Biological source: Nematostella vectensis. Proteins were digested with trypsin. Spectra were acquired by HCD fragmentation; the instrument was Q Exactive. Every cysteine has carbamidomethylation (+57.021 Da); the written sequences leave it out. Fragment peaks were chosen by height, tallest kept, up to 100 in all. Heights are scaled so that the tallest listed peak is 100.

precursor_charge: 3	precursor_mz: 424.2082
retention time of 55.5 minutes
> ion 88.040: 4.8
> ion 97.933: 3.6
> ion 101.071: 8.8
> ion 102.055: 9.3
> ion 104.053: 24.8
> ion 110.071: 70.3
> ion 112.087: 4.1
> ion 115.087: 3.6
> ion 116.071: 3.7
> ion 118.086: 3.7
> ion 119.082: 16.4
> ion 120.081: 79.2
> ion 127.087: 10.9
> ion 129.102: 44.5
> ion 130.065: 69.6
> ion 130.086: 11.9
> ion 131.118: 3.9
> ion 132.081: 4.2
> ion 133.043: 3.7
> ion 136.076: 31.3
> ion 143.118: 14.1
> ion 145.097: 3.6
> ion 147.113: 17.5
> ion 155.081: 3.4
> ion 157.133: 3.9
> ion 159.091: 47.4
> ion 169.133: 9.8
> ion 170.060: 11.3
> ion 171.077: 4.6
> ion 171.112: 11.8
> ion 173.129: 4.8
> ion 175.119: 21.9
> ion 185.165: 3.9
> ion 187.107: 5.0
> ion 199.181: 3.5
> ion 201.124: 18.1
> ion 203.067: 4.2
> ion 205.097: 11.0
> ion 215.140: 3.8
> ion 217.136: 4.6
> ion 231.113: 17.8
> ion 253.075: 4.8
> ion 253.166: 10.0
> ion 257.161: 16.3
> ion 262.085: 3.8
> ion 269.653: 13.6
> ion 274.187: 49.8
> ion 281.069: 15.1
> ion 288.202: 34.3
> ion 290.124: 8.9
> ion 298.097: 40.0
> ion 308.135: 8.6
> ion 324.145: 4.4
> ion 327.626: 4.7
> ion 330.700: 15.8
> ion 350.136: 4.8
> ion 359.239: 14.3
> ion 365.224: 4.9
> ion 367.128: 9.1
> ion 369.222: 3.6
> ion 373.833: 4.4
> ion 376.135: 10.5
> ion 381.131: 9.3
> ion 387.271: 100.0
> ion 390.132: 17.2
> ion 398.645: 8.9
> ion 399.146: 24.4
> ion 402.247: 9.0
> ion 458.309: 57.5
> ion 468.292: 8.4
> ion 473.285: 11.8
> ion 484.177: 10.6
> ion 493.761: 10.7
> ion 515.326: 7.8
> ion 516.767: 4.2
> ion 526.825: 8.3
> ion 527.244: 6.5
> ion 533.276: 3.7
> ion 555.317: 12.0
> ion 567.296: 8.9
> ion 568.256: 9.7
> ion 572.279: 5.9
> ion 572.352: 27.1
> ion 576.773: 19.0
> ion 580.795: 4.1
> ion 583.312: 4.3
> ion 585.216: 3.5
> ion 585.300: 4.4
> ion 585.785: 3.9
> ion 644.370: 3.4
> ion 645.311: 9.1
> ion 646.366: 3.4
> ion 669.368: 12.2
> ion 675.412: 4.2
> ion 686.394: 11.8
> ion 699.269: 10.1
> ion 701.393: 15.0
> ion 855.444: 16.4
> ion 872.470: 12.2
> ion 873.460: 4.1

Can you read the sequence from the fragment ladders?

Precursor m/z = 424.2082, charge = 3+, neutral mass = 1269.603 Da.

For the y series, read from the C-terminus and start from water plus a proton (19.018):
y1 118.086: +99.068 = V
y2 274.187: +156.101 = R
y3 387.271: +113.084 = L/I
y4 458.309: +71.038 = A
y5 572.352: +114.043 = N
y6 686.394: +114.042 = N
y7 872.470: +186.076 = W
Remaining mass between the last y ion and MH+: 398.14 = a gap, left open

The b ladder begins at 1.007 (a proton) and is read from the N-terminus:
b2 262.085: +261.078 = possibly C(+57.02) + T, or M(+15.99) + N
b3 399.146: +137.061 = H
b5 699.269: +300.123 = possibly H + Y, or N + W

Reading, N- to C-terminus: [261.078 Da]HWNNALRV (unresolved stretches are given as masses). L = Leu or Ile.

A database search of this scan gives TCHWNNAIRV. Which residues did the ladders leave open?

261.078 Da is TC[Carbamidomethyl], whose residues add up to 261.078.
Whole peptide: calculated 1269.604 Da, measured 1269.603.

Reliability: 99%
Peak labels:
m/z 118.086: y1+
m/z 274.187: y2+
m/z 387.271: y3+
m/z 458.309: y4+
m/z 572.352: y5+
m/z 686.394: y6+
m/z 872.470: y7+
m/z 262.085: b2+
m/z 399.146: b3+
m/z 699.269: b5+
m/z 350.136: b5++
m/z 257.161: y2-NH3+
m/z 669.368: y6-NH3+
m/z 855.444: y7-NH3+
m/z 576.773: y9-NH3++
m/z 381.131: b3-H2O+
m/z 398.645: b6-NH3++
m/z 484.177: internal CHW
m/z 110.071: H immonium
m/z 112.087: R-NH3 immonium
m/z 133.043: C(cam) immonium
m/z 159.091: W immonium